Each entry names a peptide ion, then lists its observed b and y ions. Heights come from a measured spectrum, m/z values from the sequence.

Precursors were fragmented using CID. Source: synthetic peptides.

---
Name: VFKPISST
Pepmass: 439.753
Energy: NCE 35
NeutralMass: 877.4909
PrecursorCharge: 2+
mz: [207.098, 247.144, 294.130, 336.708, 375.239, 380.224, 390.219, 407.214, 504.266, 585.376, 632.361, 672.408, 759.440, 779.430]
y: [4, 34, 3, 2, 7, 6, 2, 2, 21, 12, 100, 10, 14, 15]
annotation: ["y2", "b2", "y3", "b6 2+", "b3", "b7 2+", "y7 2+", "y4", "y5", "b5", "y6", "b6", "b7", "y7"]

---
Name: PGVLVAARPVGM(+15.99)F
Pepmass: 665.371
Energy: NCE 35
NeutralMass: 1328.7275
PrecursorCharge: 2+
mz: [254.150, 313.122, 361.686, 367.234, 370.143, 382.742, 466.302, 469.212, 480.803, 482.258, 509.314, 537.340, 538.800, 566.264, 582.832, 608.377, 616.845, 722.365, 764.478, 793.403, 861.531, 864.440, 960.599, 963.508, 1017.620, 1076.592, 1175.661, 1232.682]
y: [21, 1, 2, 28, 4, 1, 31, 2, 2, 3, 11, 23, 6, 47, 32, 22, 2, 33, 66, 48, 4, 100, 15, 46, 4, 16, 2, 2]
annotation: ["b3", "y2", "y6 2+", "b4", "y3", "b8 2+", "b5", "y4", "b10 2+", "y9 2+", "b11 2+", "b6", "y10 2+", "y5", "b12 2+", "b7", "y12 2+", "y6", "b8", "y7", "b9", "y8", "b10", "y9", "b11", "y10", "y11", "y12"]

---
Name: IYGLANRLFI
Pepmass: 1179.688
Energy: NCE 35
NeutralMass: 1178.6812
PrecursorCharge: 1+
mz: [518.297, 548.355, 632.340, 662.398, 733.436, 788.441, 846.520, 901.525, 903.541, 1048.594, 1066.604]
y: [2, 2, 1, 2, 2, 27, 1, 10, 4, 18, 100]
annotation: ["b5", "y4", "b6", "y5", "y6", "b7", "y7", "b8", "y8", "b9", "y9"]

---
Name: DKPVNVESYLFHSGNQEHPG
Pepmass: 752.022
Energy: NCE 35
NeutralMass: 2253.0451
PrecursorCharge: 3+
mz: [244.129, 310.151, 440.250, 481.707, 555.242, 573.295, 646.830, 653.362, 681.295, 693.315, 715.359, 736.831, 738.317, 801.353, 825.349, 844.407, 850.887, 869.436, 908.437, 957.442, 962.407, 972.958, 1005.969, 1032.500, 1041.487, 1109.476, 1145.584, 1292.652]
y: [2, 1, 2, 4, 2, 1, 3, 3, 3, 1, 12, 2, 4, 8, 8, 2, 6, 1, 14, 4, 7, 3, 100, 7, 18, 3, 2, 2]
annotation: ["b2", "y3", "b4", "y9 2+", "y10 2+", "b10 2+", "b11 2+", "b6", "y6", "y12 2+", "b12 2+", "y13 2+", "y7", "y14 2+", "y8", "b15 2+", "y15 2+", "b8", "b16 2+", "y17 2+", "y9", "b17 2+", "y18 2+", "b9", "b18 2+", "y10", "b10", "b11"]

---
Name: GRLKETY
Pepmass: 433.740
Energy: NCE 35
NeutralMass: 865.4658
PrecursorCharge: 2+
mz: [182.081, 214.130, 283.129, 292.679, 327.214, 343.203, 405.229, 412.171, 455.309, 540.266, 584.352, 653.350, 685.399]
y: [41, 10, 63, 10, 9, 100, 3, 22, 57, 4, 60, 9, 24]
annotation: ["y1", "b2", "y2", "b5 2+", "b3", "b6 2+", "y6 2+", "y3", "b4", "y4", "b5", "y5", "b6"]

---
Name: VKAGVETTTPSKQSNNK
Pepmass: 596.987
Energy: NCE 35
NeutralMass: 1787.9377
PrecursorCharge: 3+
mz: [228.171, 451.738, 603.310, 667.831, 717.365, 718.384, 745.876, 764.902, 781.394, 821.923, 845.442, 887.483, 902.469]
y: [4, 5, 1, 6, 2, 2, 16, 2, 100, 2, 2, 2, 5]
annotation: ["b2", "y8 2+", "y11 2+", "y12 2+", "y13 2+", "y6", "y14 2+", "b15 2+", "y15 2+", "b16 2+", "y16 2+", "b9", "y8"]